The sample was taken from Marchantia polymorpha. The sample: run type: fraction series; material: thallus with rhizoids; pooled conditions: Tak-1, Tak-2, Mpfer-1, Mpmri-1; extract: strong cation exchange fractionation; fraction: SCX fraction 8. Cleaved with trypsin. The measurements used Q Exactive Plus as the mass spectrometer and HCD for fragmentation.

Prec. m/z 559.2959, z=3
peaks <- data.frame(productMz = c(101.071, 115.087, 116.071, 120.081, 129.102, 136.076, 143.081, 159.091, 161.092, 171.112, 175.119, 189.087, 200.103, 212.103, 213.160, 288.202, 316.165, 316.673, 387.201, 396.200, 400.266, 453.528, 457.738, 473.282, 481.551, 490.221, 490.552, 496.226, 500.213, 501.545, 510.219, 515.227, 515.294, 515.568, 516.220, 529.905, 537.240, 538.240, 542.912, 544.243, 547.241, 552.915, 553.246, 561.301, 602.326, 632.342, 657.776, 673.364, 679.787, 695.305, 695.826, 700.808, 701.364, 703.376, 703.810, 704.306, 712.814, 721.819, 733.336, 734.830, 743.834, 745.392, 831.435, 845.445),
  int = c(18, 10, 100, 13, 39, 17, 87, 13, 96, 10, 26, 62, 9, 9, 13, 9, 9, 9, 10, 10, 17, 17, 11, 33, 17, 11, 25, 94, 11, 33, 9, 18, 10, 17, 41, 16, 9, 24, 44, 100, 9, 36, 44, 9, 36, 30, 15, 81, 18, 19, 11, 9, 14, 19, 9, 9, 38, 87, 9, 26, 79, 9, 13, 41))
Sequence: KSTPFAAQTAAENAIR (confident)
Modified residues: none; Monoisotopic mass: 1674.8689 Da; Backbone bonds with an ion: 10 of 15; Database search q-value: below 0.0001; Measured neutral mass: 1674.866 Da; Stretches of unproven order: K1-T3, P4-F5, T9-A10, N13-A14
Ions assigned: 101.07 (immonium Q), 120.08 (immonium F), 159.09 (b3^2), 175.12 (y1), 288.20 (y2), 316.67 (b6^2), 457.74 (b9-H2O^2), 473.28 (y4), 561.30 (b5), 602.33 (y5), 632.34 (b6), 673.36 (y6), 703.38 (b7), 831.44 (b8), 845.45 (y8)